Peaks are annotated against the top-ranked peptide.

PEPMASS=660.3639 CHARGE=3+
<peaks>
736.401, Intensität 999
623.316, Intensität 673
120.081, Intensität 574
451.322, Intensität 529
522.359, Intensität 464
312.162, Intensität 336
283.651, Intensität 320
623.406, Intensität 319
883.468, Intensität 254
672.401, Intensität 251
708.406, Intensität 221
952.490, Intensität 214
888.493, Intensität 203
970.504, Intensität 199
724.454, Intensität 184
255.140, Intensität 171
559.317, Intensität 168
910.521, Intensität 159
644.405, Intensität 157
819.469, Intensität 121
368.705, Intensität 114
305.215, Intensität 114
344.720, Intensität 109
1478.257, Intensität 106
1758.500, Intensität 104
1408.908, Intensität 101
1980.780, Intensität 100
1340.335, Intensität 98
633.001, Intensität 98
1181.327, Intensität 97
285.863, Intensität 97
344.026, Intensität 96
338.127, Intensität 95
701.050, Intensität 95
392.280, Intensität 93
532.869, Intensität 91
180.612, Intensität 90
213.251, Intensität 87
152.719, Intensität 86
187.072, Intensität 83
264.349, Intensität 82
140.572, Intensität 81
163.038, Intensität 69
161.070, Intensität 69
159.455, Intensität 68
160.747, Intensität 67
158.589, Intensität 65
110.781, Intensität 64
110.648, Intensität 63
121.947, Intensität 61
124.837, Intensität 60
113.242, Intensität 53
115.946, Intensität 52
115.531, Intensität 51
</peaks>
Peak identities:
mz,ion
451.322,y1 +K(+304.21)
522.359,y2 +A
623.406,y3 +T
724.454,y4 +T
910.521,y6 +GE
623.316,b4
736.401,b5 +L
883.468,b6 +F
970.504,b7 +S
559.317,b4-64
672.401,b5-64
819.469,b6-64
952.490,b7-18
708.406,a5
187.072,GE internal
120.081,immonium F
305.215,whole tag
Peptide: (+304.21)-GM(+15.99)GGLFSVGETTAK(+304.21) [high]
Modified residues: a TMTpro tag on the N-terminus, oxidation on M2 and a TMTpro tag on K14
Chemical formula: C74[13C]14H145N17[15N]4O27S
Calculated monoisotopic mass: 1978.0691 Da
Bond coverage: 9 of 13
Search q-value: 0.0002
From protein: Mitochondrial inner membrane m-AAA protease component AFG3L2 (Afg3l2, Q8JZQ2)
Position in protein: 283-296
Taxon: Mus musculus
Neutral mass: 1978.070 Da
Order not shown by the fragments: G1-G4, G9-E10

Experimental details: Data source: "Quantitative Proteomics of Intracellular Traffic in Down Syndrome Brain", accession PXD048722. Source species: Mus musculus. Sample conditions: strain: Ts65Dn x B6C3F1 offspring; material: cerebral cortex synaptic fraction; extract: Triton-insoluble synaptic fraction. Digestion enzyme: trypsin. Acquisition instrument: Orbitrap Fusion.